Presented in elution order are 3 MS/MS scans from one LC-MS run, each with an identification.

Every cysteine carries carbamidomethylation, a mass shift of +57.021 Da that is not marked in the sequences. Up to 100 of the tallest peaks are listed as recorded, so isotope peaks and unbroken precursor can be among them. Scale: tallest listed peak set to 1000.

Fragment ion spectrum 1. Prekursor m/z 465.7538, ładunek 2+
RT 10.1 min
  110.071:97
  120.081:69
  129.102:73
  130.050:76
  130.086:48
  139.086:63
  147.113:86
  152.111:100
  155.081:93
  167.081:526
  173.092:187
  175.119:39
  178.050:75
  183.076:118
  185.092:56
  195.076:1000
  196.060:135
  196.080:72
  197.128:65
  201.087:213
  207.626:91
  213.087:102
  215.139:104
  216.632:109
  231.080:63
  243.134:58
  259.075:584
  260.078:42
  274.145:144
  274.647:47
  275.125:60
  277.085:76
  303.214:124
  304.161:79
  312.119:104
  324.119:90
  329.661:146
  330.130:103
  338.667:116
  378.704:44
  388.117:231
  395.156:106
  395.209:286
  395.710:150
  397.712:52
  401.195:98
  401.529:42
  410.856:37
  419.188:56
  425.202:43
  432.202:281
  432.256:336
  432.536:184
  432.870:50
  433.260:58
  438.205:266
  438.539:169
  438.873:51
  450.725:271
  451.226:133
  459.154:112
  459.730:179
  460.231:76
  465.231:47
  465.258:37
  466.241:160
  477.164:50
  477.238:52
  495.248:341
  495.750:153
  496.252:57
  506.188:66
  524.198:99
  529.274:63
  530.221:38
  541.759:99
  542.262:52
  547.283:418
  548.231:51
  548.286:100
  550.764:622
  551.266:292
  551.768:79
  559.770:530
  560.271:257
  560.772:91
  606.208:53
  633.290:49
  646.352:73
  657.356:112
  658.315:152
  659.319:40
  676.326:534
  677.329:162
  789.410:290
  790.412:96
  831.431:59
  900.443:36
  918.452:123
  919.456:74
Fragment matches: y1 +R 175.12, y2 +K 303.21, y3 +E 432.26, y7 831.43, y3 M+1 433.26
Ranking: {"VSSQPEKR": "fairly confident"}
Matched intensity: 4%
Organism: Homo sapiens
Measured neutral mass: 929.493 Da
Stretches of unproven order: S2-P5
Apparently also in the isolation window: EM(+15.99)EAELEDERK (3+), giving y1 147.11, b2 277.09, b4 477.16, y4 547.28, b5 606.21, y5 676.33, y6 789.41, y7 918.45

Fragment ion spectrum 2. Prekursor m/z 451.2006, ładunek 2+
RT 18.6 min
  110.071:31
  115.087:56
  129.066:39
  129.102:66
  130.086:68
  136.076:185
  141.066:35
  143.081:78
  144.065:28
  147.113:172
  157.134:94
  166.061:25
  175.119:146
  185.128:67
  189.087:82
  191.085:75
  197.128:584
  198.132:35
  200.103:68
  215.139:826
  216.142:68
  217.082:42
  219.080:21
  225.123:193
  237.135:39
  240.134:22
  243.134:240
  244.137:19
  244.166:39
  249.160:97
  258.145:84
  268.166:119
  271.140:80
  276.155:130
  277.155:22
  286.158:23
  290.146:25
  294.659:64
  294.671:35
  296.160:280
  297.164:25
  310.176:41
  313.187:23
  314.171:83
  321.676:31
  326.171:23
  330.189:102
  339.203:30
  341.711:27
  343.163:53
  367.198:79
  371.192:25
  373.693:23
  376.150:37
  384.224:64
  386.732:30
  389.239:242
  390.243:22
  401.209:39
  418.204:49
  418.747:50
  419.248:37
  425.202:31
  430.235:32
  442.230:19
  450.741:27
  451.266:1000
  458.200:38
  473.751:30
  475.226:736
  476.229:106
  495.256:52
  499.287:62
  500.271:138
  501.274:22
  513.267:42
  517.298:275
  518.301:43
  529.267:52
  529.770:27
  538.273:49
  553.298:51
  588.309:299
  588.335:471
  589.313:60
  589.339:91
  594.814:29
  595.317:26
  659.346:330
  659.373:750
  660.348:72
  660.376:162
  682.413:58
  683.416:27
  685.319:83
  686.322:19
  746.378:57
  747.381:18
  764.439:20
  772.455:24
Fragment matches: y1 +K 147.11, y2 +Y 310.18, y3 +D 425.20, y5 +PY 685.32, y5^2 343.16, b2 +DT 217.08, y1-H2O 129.10, y1-NH3 130.09, a2 189.09, imm(Y) 136.08, y5 M+1 686.32
Ranking: {"DTPYDYK": "fairly confident"}
Matched intensity: 8%
Organism: Homo sapiens
Measured neutral mass: 900.387 Da
Stretches of unproven order: D1-T2, P3-Y4

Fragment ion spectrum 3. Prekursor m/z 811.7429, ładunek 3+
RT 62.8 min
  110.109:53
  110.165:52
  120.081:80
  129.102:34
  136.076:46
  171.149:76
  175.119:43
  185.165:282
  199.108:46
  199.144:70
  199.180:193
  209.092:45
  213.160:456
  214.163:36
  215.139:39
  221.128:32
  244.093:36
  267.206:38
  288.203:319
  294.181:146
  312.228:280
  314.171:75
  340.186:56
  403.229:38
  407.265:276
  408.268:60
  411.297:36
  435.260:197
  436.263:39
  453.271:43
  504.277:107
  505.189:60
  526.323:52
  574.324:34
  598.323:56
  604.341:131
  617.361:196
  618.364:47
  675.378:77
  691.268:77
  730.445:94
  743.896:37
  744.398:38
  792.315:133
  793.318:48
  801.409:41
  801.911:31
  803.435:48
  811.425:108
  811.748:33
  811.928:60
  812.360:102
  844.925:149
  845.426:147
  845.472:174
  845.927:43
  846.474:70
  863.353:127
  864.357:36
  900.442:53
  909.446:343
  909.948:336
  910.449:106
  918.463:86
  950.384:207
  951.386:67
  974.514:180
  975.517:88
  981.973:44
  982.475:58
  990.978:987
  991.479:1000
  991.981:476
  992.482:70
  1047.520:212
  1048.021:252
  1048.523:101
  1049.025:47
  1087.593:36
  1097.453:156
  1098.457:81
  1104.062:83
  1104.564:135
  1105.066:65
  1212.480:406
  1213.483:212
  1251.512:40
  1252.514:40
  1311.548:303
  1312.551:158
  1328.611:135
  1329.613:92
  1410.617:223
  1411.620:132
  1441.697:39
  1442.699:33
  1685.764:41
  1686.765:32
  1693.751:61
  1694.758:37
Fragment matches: y1 +R 175.12, y2 +L 288.20, y3 +D 403.23, y4 +T 504.28, y5 +I 617.36, y6 +I 730.45, y7 +D 845.47, y8 +E 974.51, y9 +I 1087.59, y13^2 743.90, y14^2 +D 801.41, y15^2 +S 844.93, y16^2 +E 909.45, y17^2 +Y 990.98, y18^2 +I 1047.52, y19^2 +L 1104.06, b3 +EPL 340.19, b4 +I 453.27, y16-H2O^2 900.44, y17-H2O^2 981.97, b2-H2O 209.09, b4-H2O 435.26, b5-H2O 598.32, b12-H2O 1328.61, b13-H2O 1441.70, b15-H2O 1685.76, a2 199.11, p^3 811.75, internal-IT 215.14, internal-DGA 244.09, internal-AIE 314.17, imm(Y) 136.08, b4-H2O M+1 436.26, y5 M+1 618.36, y13^2 M+1 744.40, y14^2 M+1 801.91, y15^2 M+1 845.43, y15^2 M+2 845.93, y7 M+1 846.47, y16^2 M+1 909.95, y16^2 M+2 910.45, y8 M+1 975.52, y17-H2O^2 M+1 982.48, y17^2 M+1 991.48, y17^2 M+2 991.98, y17^2 M+3 992.48, y18^2 M+1 1048.02, y18^2 M+2 1048.52, y18^2 M+3 1049.03, y19^2 M+1 1104.56, y19^2 M+2 1105.07, b12-H2O M+1 1329.61, b13-H2O M+1 1442.70, b15-H2O M+1 1686.77
Ranking: {"EPLIYESDRDGAIEDIITDLR": "confident"}
Matched intensity: 57%
Organism: Homo sapiens
Measured neutral mass: 2432.207 Da
Stretches of unproven order: E1-P2, R9-A12

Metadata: Species: Homo sapiens. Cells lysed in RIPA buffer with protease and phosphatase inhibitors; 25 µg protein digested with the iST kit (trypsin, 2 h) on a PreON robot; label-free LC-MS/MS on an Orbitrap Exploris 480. The sample was digested using trypsin. Run on Orbitrap Exploris 480, fragmented with HCD.